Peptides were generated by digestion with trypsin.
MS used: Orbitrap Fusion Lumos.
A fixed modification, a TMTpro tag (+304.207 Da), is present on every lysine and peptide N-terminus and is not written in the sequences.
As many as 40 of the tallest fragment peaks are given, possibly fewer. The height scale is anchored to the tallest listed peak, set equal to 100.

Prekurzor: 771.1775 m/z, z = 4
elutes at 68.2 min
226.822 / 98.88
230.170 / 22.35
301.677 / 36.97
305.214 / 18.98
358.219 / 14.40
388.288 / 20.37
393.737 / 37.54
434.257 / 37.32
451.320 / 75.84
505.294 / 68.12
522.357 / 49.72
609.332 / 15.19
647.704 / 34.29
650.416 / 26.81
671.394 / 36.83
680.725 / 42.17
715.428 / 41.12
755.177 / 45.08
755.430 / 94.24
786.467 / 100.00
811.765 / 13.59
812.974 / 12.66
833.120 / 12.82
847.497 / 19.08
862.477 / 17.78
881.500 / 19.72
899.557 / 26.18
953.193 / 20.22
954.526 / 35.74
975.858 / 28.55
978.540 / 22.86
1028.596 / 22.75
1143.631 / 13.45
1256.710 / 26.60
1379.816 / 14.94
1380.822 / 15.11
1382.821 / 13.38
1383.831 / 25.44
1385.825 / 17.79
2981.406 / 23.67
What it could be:
* EAPLAIELDHDKVMNM(+15.99)QAK | 0.50
* EAPLAIELDHDKVM(+15.99)NMQAK | 0.45
The fragments leave the site open.
Peaks accounted for for the first candidate: [(786.47, "b5"), (755.43, "prec-CH4SO^4+i"), (451.32, "y1"), (505.29, "b2"), (522.36, "y2"), (755.18, "prec-CH4SO^4"), (680.73, "b13^3"), (715.43, "b4"), (434.26, "b1"), (647.70, "b12^3"), (650.42, "y3"), (1256.71, "b9"), (899.56, "b6"), (978.54, "y6-CH4SO"), (1028.60, "b7"), (847.50, "y5-CH4SO"), (305.21, "cleaved tag"), (609.33, "y10^3")]